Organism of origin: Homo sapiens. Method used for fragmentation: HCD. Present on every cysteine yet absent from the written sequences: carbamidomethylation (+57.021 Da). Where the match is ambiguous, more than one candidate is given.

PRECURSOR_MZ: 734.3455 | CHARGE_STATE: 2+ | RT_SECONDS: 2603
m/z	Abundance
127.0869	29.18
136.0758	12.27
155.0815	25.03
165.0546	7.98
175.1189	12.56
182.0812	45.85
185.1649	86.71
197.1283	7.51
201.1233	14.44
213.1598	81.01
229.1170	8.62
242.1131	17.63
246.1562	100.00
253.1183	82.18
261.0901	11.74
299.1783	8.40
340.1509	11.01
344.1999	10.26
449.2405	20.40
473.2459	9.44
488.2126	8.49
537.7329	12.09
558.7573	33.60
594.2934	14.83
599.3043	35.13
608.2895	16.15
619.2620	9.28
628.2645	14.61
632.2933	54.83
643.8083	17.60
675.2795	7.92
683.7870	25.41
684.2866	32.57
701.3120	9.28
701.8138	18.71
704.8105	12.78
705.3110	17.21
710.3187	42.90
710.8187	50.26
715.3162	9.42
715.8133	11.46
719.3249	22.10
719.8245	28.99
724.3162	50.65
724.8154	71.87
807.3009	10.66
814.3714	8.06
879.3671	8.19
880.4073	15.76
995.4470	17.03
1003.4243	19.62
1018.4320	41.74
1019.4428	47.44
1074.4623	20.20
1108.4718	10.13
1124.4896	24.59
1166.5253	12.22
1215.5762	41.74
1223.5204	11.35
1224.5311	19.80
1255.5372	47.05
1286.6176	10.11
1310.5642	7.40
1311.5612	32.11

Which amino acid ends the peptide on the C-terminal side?
The residue is tyrosine (Y).

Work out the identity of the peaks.
136.08 is Imm-Y | 182.08 is y1 | 185.16 is a2 | 213.16 is b2 | 253.12 is y2 | 344.20 is b3 | 449.24 is y4 | 473.25 is b4 | 558.76 is b10²⁺ | 608.29 is b11²⁺ | 619.26 is y11-H2O²⁺ | 628.26 is y11²⁺ | 643.81 is b12²⁺ | 995.45 is y9 | 1019.44 is b9 | 1124.49 is y10 | 1215.58 is b11 | 1255.54 is y11 | 1286.62 is b12

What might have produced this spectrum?
LVMEDGKMDPVAY
Certainty: confident
Other candidates: none found

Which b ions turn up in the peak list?
b2, b3, b4, b9, b10, b11 and b12.

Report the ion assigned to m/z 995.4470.
The signal at m/z 995.4470 is annotated y9: the last 9 residues (DGKMDPVAY), charge 1+.

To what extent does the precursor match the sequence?
m/z (calc) = 734.3465; error = -1.4 ppm.